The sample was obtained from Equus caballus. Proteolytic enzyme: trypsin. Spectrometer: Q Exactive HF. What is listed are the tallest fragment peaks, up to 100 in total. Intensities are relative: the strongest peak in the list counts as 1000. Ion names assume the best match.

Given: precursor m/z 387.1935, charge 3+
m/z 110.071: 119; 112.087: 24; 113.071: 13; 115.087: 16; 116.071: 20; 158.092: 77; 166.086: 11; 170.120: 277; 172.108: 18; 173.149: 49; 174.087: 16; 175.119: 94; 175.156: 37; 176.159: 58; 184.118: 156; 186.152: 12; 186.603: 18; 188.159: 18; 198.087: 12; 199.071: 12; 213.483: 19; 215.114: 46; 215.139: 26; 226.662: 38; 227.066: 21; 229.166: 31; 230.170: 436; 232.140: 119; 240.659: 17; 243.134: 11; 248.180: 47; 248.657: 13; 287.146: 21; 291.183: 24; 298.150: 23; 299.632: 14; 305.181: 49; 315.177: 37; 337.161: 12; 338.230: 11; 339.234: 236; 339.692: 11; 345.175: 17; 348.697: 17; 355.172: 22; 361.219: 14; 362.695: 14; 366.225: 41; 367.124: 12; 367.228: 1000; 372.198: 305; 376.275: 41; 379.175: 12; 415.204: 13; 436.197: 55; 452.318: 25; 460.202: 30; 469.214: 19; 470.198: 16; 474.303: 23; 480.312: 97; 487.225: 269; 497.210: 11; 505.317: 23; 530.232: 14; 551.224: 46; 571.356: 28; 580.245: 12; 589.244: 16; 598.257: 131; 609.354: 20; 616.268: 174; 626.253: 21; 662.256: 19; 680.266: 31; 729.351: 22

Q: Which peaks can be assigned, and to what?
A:
- y1, 175.119
- y2, 232.140
- y3, 379.175
- y4, 436.197
- y5, 551.224
- y6, 680.266
- b1, 367.228
- b1++, 184.118
- b2, 480.312
- b2++, 240.659
- b3, 609.354
- b3++, 305.181
- b4++, 362.695
- y1-NH3, 158.092
- y2-NH3, 215.114
- y3-CH4SO, 315.177
- y4-CH4SO, 372.198
- y5-CH4SO, 487.225
- y6-CH4SO, 616.268
- y6-H2O, 662.256
- y7-CH4SO, 729.351
- a1, 339.234
- a2, 452.318
- internal IE-CO, 215.139
- internal IE, 243.134
- immonium H, 110.071
- immonium R-NH3, 112.087
- tag ion, 230.170

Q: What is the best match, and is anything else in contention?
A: [TMT6plex]-HIEDGM[Oxidation]GR (almost certain, 99%)

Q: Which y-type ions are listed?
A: y1, y2, y3, y4, y5 and y6.

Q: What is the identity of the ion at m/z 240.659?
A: m/z: 240.659 | Ion: b2++ | Description: the first 2 residues (HI), charge 2+

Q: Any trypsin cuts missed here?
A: No, none.

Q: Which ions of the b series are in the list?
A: b1, b2, b3 and b4.